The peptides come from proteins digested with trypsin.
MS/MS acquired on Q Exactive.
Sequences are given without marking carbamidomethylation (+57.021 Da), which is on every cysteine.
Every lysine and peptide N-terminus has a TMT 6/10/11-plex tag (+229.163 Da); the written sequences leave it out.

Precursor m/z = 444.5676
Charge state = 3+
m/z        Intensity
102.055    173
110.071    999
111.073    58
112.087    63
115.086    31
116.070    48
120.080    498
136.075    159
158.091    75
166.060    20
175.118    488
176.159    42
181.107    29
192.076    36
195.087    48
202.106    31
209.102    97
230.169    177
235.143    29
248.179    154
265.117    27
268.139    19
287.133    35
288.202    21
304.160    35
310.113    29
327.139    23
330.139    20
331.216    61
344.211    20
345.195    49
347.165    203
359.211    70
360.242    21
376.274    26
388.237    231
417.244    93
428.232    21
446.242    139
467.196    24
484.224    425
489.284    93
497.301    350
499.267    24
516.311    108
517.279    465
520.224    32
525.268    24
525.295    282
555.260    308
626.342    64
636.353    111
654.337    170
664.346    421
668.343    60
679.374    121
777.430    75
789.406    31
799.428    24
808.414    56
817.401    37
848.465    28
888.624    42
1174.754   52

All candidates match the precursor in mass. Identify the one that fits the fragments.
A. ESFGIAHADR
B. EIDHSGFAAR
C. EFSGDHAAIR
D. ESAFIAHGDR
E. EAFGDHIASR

D. Count the b and y ions that match: 3 for A, 2 for B, 3 for C, 11 for D and 2 for E.

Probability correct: 99%
Peaks accounted for:
110.071 → Imm-H
120.080 → Imm-F
175.118 → y1
517.279 → b3
484.224 → y4
664.346 → b4
555.260 → y5
347.165 → y3
230.169 → cleaved tag
102.055 → Imm-E
446.242 → b2
636.353 → a4
209.102 → AH internal
489.284 → a3
777.430 → b5
158.091 → y1-NH3
359.211 → b1
112.087 → Imm-R-NH3
331.216 → a1
668.343 → y6
111.073 → Imm-H M+1
195.087 → HG internal
310.113 → HGD internal
181.107 → AH-CO internal
848.465 → b6
499.267 → b3-H2O
467.196 → y4-NH3
428.232 → b2-H2O
330.139 → y3-NH3